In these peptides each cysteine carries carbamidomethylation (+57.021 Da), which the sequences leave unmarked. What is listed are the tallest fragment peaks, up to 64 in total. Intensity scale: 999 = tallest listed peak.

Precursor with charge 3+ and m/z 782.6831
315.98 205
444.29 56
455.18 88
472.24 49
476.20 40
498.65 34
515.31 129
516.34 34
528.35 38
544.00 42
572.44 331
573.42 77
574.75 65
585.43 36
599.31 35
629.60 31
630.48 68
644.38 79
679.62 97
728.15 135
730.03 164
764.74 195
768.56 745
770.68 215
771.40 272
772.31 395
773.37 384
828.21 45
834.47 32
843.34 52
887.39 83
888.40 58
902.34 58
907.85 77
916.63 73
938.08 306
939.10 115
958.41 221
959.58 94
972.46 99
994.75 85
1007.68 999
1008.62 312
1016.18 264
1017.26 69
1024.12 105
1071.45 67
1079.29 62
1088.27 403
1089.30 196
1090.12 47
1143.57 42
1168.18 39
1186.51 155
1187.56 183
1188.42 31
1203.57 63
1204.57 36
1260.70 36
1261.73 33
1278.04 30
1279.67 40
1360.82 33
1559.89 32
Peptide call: [Carbamyl]-KGAGDGSDEEVDGKADGAEAKPAE, probability 0.75 or K[Carbamyl]GAGDGSDEEVDGKADGAEAKPAE, probability 0.15
From protein: Myosin-9 (MYH9, P35579) | Protein's organism: Homo sapiens | Precursor neutral mass: 2345.027 Da
Fragment assignments (best match):
315.98 205 y3
444.29 56 n/a
455.18 88 b5-NH3
472.24 49 b5
476.20 40 n/a
498.65 34 n/a
515.31 129 y5
516.34 34 y5 iso1
528.35 38 n/a
544.00 42 n/a
572.44 331 y12^2
573.42 77 n/a
574.75 65 n/a
585.43 36 n/a
599.31 35 b7-NH3
629.60 31 n/a
630.48 68 n/a
644.38 79 y6
679.62 97 y14^2
728.15 135 n/a
730.03 164 b15^2
764.74 195 n/a
768.56 745 n/a
770.68 215 n/a
771.40 272 n/a
772.31 395 y8
773.37 384 n/a
828.21 45 n/a
834.47 32 n/a
843.34 52 n/a
887.39 83 y9
888.40 58 y9 iso1
902.34 58 n/a
907.85 77 n/a
916.63 73 b19^2
938.08 306 y19^2
939.10 115 n/a
958.41 221 y10
959.58 94 y10 iso1
972.46 99 n/a
994.75 85 n/a
1007.68 999 n/a
1008.62 312 n/a
1016.18 264 b21^2
1017.26 69 n/a
1024.12 105 y21^2
1071.45 67 b11-NH3
1079.29 62 n/a
1088.27 403 b11 or y23^2
1089.30 196 n/a
1090.12 47 n/a
1143.57 42 y12
1168.18 39 n/a
1186.51 155 n/a
1187.56 183 n/a
1188.42 31 n/a
1203.57 63 b12
1204.57 36 b12 iso1
1260.70 36 n/a
1261.73 33 n/a
1278.04 30 n/a
1279.67 40 n/a
1360.82 33 n/a
1559.89 32 n/a

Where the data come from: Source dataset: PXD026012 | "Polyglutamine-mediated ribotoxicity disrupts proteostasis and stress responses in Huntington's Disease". The study covers Homo sapiens and Mus musculus. Sample details: method: CID, ion trap MS/MS peak list (MaxQuant). Protease used: trypsin. Low-resolution MS/MS; allow 0.5 m/z on fragment masses.